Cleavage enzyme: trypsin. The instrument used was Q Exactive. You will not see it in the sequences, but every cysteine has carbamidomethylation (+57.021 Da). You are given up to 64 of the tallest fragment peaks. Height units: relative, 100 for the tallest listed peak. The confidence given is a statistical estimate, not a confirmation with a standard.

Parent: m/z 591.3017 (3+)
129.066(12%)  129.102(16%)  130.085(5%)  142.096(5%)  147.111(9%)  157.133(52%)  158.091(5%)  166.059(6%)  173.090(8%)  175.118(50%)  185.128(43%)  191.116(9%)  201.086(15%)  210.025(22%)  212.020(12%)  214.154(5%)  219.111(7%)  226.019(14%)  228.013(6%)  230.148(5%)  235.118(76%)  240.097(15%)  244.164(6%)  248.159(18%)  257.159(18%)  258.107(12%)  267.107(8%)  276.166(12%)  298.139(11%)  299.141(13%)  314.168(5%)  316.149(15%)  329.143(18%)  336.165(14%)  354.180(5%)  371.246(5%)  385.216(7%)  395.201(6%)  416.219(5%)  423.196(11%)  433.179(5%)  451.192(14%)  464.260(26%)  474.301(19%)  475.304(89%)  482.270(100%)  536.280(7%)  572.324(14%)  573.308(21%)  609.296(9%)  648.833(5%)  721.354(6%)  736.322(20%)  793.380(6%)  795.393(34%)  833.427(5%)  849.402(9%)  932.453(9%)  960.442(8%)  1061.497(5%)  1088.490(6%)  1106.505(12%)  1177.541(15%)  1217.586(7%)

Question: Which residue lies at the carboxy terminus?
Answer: Lysine, written K.

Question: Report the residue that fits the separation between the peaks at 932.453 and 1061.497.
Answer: The residue matching the gap of 129.044 is glutamate (E), residue mass 129.043.

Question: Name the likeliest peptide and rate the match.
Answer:
- IAEQLGVEHPTDPHTK (99%)

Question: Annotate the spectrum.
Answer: y1 147.11 | y2 248.16 | y3 385.22 | y4 482.27 | y7 795.39 | y8 932.45 | y9 1061.50 | y11 1217.59 | y11^2 609.30 | b2 185.13 | b3 314.17 | y1-H2O 129.10 | y1-NH3 130.09 | y2-H2O 230.15 | y4-H2O 464.26 | y13-NH3^2 721.35 | a2 157.13 | internal AEQ 329.14 | internal HPT 336.17 | internal GVEH 423.20 | internal HPTD 451.19

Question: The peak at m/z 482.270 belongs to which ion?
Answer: The identity of the m/z 482.270 peak is y4: the last 4 residues (PHTK), charge 1+.

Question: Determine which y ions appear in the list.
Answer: y1, y2, y3, y4, y7, y8, y9 and y11.

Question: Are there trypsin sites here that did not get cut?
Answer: None.

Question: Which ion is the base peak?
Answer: The signal at m/z 482.270 is annotated y4: the last 4 residues (PHTK), charge 1+.